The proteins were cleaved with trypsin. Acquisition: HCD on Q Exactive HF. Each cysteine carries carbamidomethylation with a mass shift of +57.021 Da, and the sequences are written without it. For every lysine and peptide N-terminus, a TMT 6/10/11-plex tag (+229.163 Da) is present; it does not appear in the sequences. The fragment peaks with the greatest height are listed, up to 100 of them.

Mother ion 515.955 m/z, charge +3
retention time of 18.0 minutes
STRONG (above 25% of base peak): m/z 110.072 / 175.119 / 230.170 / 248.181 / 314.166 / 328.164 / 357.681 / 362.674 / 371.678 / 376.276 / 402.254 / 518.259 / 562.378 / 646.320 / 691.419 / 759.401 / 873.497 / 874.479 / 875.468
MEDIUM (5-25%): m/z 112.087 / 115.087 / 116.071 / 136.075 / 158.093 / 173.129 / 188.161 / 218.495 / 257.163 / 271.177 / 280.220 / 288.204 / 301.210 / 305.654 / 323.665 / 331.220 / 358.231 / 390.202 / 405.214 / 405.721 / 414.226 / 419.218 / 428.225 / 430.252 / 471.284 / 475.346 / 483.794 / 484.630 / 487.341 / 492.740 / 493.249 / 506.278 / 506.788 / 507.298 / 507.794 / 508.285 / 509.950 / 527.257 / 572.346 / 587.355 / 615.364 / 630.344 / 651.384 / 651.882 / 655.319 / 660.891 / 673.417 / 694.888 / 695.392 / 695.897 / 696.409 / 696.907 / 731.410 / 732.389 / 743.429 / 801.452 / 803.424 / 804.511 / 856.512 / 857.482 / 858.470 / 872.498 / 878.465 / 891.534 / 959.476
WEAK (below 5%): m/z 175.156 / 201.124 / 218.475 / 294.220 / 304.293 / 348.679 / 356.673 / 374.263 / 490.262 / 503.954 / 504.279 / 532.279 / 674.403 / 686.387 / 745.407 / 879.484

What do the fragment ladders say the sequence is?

In neutral form, the 3+ precursor at m/z 515.955 has a mass of 1544.843 Da.

Starting from water plus a proton (19.018), the y series reads from the C-terminus:
y1 376.276: +357.258 = K(+229.16)
y2 475.346: +99.070 = V
y3 562.378: +87.032 = S
y4 691.419: +129.041 = E
y5 804.511: +113.092 = L/I
y6 891.534: +87.023 = S
From the end of the y ladder to the whole peptide (MH+): 654.32 = a gap, left open

The b ladder begins at 1.007 (a proton) and is read from the N-terminus:
b1 390.202: +389.195 = C(+57.02) with the terminal +229.16
b2 518.259: +128.057 = Q
b3 655.319: +137.060 = H

matched_peptide = CQHSLESVK; calculated_mass = 1544.839 Da. The mass differences alone cannot distinguish L from I.

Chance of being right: 99%
Peak identities:
- immonium H, 110.072
- intact tag, 230.170
- b3²⁺, 328.164
- b4-H2O²⁺, 362.674
- b4²⁺, 371.678
- y1, 376.276
- b1, 390.202
- b5-H2O²⁺, 419.218
- b5²⁺, 428.225
- y2, 475.346
- a2, 490.262
- b6²⁺, 492.740
- p-H2O³⁺, 509.950
- b2, 518.259
- b7-H2O²⁺, 527.257
- y3, 562.378
- b3, 655.319
- y4-H2O, 673.417
- y4, 691.419
- y5, 804.511
- y6, 891.534